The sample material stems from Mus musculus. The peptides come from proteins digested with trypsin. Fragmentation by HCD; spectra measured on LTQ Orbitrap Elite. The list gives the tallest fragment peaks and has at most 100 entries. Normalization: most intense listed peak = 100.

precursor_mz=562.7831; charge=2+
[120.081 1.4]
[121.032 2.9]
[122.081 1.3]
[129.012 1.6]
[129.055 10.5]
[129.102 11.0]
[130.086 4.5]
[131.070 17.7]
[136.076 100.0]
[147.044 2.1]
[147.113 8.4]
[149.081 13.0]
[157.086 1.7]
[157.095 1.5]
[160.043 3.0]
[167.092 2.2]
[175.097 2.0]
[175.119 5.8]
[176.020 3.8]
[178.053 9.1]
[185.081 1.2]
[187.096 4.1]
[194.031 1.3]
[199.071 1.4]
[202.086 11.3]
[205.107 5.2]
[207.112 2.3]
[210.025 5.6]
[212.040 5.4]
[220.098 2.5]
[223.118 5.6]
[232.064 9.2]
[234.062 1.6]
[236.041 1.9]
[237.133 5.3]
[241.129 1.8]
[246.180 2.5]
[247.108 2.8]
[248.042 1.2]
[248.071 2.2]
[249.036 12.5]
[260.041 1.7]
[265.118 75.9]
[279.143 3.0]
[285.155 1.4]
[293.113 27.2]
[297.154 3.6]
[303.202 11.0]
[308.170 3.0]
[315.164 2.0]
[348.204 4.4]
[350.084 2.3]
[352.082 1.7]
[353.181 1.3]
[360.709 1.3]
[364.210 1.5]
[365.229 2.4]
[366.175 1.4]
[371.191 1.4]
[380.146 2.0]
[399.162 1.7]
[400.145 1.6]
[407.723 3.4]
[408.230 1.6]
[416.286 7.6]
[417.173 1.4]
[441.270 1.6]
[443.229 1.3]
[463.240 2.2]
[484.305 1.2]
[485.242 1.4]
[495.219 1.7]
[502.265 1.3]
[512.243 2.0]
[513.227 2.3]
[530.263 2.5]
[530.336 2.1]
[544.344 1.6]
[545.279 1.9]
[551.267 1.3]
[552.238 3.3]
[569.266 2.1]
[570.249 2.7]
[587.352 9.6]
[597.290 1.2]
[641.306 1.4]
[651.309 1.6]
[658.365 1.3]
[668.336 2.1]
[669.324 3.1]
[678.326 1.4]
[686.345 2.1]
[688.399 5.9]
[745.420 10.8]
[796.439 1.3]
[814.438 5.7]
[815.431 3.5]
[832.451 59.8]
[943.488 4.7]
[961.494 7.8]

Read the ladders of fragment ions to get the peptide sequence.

Precursor m/z = 562.7831, charge = 2+, neutral mass = 1123.552 Da.

Reading from the C-terminal end, the y series starts at water plus a proton (19.018):
y1 147.113: +128.095 = K
y2 246.180: +99.067 = V
y3 303.202: +57.022 = G
y4 416.286: +113.084 = L/I
y6 587.352: +171.066 = a mass that would fit G + N
y7 688.399: +101.047 = T
y8 745.420: +57.021 = G
y9 832.451: +87.031 = S
y10 961.494: +129.043 = E
From the end of the y ladder to the whole peptide (MH+): 163.06 = Y

Take a proton (1.007) as the start and read the b series from the N-terminus:
b2 293.113: +292.106 = a mass that would fit E + Y
b3 380.146: +87.033 = S

The steps fix YESGT[171.066]LGVK, where a mass stands for residues that they leave open. Leu and Ile weigh the same, so both are written L.

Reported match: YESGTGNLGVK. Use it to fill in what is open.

The gap of 171.066 is GN, calculated 171.064.
Calculated mass 1123.551 Da; observed 1123.552 Da.

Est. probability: 99%
Fragment annotation: y1-H2O+ at 129.102; y1-NH3+ at 130.086; immonium Y at 136.076; y1+ at 147.113; int(GV) at 157.095; y2+ at 246.180; a2+ at 265.118; int(GNL) at 285.155; b2+ at 293.113; y3+ at 303.202; y8-H2O++ at 364.210; b3+ at 380.146; y9-H2O++ at 407.723; y4+ at 416.286; y6+ at 587.352; y7+ at 688.399; y8+ at 745.420; y9-H2O+ at 814.438; y9-NH3+ at 815.431; y9+ at 832.451; y10-H2O+ at 943.488; y10+ at 961.494